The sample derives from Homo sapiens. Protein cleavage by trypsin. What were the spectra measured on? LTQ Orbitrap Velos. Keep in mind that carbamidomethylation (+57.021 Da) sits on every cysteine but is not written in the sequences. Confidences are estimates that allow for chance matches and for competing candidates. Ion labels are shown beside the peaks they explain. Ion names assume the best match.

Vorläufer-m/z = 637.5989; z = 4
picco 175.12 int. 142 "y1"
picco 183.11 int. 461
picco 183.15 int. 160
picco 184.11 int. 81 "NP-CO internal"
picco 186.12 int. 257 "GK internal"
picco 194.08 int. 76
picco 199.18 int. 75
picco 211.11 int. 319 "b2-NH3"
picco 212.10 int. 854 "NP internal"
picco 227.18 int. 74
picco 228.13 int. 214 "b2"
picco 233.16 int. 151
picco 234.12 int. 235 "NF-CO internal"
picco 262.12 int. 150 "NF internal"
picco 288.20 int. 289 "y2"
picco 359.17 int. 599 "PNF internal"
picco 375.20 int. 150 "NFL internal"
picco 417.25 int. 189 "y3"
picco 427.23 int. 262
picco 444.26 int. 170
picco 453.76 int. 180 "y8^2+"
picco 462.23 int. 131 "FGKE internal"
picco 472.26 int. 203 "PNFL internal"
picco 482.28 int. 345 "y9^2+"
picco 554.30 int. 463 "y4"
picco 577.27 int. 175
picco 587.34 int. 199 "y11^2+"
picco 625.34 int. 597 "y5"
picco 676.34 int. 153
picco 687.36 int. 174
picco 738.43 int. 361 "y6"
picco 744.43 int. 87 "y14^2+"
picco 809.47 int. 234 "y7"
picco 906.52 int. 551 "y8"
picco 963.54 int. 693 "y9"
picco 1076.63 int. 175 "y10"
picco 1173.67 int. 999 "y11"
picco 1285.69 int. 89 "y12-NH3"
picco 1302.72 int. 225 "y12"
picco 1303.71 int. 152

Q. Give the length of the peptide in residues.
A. 23 residues long.

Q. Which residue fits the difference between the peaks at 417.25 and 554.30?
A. gap=137.05; residue=histidine (H); residue mass=137.06

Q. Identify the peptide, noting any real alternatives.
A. LNPNFLVDFGKEPLGPALAHELR
ID confidence: almost certain, 99%

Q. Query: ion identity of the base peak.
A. What appears at m/z 1173.67 is y11, namely the last 11 residues (PLGPALAHELR), charge 1+.